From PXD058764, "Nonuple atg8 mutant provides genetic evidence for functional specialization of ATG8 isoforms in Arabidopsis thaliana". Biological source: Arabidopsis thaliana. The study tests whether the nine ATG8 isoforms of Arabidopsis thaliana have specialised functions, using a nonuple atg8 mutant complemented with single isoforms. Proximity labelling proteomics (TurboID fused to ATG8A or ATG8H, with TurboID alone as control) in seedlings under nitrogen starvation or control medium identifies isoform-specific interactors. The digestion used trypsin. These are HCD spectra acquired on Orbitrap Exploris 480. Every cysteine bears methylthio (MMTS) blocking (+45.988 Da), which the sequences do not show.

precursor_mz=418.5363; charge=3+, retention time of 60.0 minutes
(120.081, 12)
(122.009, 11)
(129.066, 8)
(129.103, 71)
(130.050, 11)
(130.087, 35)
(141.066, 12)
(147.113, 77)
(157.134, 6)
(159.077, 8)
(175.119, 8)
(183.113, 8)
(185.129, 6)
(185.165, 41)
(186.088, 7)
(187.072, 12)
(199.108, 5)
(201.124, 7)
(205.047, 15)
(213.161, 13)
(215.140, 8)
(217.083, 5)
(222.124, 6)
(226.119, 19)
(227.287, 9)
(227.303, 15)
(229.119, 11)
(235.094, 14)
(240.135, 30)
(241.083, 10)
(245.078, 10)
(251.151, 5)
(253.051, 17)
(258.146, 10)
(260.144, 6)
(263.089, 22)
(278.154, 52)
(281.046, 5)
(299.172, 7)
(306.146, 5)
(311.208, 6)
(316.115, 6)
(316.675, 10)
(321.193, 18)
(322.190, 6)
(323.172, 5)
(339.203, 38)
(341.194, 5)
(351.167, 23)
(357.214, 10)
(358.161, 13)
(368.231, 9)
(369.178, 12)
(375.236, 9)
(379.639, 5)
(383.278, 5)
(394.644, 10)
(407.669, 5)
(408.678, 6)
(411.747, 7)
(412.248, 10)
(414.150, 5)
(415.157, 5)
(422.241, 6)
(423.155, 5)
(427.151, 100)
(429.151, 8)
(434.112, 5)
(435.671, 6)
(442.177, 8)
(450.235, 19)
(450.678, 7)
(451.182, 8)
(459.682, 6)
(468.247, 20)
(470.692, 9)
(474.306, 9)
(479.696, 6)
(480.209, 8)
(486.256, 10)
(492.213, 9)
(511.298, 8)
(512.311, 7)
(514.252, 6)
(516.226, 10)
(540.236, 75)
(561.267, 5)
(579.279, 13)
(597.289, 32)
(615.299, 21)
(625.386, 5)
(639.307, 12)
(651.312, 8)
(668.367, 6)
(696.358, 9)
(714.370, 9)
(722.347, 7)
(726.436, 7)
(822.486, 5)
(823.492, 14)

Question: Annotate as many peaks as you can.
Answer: 147.113 y1 +K | 278.154 y2 +M | 427.151 y3 +C | 540.236 y4 +I | 639.307 y5 +V | 258.146 b2 +EK | 357.214 b3 +V | 486.256 b4 +E | 615.299 b5 +E | 714.370 b6 +V | 129.103 y1-H2O | 130.087 y1-NH3 | 260.144 y2-H2O | 240.135 b2-H2O | 339.203 b3-H2O | 468.247 b4-H2O | 597.289 b5-H2O | 696.358 b6-H2O | 358.161 internal VEE

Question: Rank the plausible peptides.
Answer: EKVEEVICMK, probability 0.99

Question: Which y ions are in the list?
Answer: y1, y2, y3, y4 and y5.

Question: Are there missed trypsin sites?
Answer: Yes: after K2 (1 in all).

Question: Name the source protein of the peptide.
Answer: (thale cress) hypothetical protein (AT9943_LOCUS5108, A0A7G2E7S7), residues 195 to 204 (other genes whose proteins hold it: 4).